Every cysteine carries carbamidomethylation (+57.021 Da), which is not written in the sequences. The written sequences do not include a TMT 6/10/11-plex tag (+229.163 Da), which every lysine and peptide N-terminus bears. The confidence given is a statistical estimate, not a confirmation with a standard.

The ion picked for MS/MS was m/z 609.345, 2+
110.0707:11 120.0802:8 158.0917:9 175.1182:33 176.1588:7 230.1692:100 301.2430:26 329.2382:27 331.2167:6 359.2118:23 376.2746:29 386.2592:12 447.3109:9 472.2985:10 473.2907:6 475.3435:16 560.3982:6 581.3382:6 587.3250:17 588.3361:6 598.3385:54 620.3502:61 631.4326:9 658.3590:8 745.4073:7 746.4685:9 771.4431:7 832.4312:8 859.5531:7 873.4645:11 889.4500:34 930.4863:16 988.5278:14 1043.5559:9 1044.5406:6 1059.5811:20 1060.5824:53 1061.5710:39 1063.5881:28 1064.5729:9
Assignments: y1 = 175.1182 | y5 = 620.3502 | y7 = 832.4312 | y8 = 889.4500 | b1 = 329.2382 | b2 = 386.2592 | b4 = 598.3385 | b5 = 745.4073 | b6 = 873.4645 | b7 = 930.4863 | y1-NH3 = 158.0917 | a1 = 301.2430 | imm F = 120.0802 | cleaved tag = 230.1692
Peptide candidates:
1) VGPDFQGLR - 0.99
Modified residues: only the fixed ones
Chemical formula: C52[13C]4H89N14[15N]O15
Cleavages seen: 7 of 8
Source protein: Protein-glucosylgalactosylhydroxylysine glucosidase (Pgghg, Q8BP56)

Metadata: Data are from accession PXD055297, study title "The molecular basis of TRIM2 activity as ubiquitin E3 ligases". Species in the dataset: Homo sapiens and Mus musculus. The proteins were cleaved with trypsin. The data were collected using HCD fragmentation.